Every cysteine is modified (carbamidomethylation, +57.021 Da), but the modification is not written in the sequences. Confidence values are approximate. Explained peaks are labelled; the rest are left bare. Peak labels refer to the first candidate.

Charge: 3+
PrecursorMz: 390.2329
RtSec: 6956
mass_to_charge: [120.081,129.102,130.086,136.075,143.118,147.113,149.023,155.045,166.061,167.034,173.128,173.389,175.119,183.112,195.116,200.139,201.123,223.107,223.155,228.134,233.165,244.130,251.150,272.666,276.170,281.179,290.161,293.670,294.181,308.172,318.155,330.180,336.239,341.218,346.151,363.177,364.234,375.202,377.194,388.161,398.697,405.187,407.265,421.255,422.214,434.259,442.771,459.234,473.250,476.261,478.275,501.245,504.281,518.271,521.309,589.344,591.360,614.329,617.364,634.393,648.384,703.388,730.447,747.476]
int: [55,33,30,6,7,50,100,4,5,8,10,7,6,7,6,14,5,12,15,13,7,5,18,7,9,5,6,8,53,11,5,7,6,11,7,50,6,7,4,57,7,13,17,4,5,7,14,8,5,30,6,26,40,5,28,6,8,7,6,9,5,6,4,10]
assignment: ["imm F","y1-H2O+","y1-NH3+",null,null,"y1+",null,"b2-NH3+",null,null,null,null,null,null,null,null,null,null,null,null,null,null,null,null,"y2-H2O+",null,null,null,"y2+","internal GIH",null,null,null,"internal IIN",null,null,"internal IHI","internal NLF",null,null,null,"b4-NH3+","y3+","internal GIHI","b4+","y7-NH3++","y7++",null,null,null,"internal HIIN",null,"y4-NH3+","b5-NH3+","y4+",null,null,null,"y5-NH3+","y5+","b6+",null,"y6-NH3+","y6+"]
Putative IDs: {"NGIHIINLFK": "secure, 99%"}
Mods: none
Formula: C55H89N15O13
Calculated mass: 1167.6764 Da
Intensity explained: 46%
Order taken from the database: N1-I3

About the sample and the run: Sample conditions: organism: human gut microbiota; material: fecal microbes (stool). The protease used was trypsin. Spectra were acquired by HCD fragmentation; the instrument was Orbitrap Fusion.